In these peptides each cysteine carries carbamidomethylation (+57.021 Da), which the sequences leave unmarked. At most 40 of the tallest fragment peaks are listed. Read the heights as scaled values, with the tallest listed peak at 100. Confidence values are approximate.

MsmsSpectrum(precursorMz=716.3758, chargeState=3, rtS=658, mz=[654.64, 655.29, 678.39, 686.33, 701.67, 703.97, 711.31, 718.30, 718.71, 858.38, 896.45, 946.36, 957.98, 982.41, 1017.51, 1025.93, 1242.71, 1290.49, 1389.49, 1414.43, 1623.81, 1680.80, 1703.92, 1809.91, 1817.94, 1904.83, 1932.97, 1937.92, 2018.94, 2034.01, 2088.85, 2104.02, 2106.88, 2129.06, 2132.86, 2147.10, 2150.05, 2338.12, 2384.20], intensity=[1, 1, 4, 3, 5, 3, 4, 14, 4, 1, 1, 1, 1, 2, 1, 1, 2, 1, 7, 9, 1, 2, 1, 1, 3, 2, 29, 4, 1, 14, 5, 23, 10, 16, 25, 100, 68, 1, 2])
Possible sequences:
1. LTDDDMTIIEGKRDQLVGK | 90%
Mods: none | Mass error: +5.4 ppm | Matched intensity: 41% | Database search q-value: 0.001 | Species: Escherichia coli | Precursor neutral mass: 2146.106 Da
Ion assignments: 1242.71 is y11 | 678.39 is y12++ | 1817.94 is y16 | 1932.97 is y17 | 2034.01 is y18 | 1017.51 is y18++ | 957.98 is y17-H2O++ | 2147.10 is parent

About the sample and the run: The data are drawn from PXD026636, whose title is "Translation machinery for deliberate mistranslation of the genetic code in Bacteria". Sample organism: Escherichia coli. Sample conditions: material: affinity-purified GFP-mCherry reporter protein; extract: trypsin and chymotrypsin digest. Proteolysis was carried out with trypsin. Instrument = timsTOF Pro.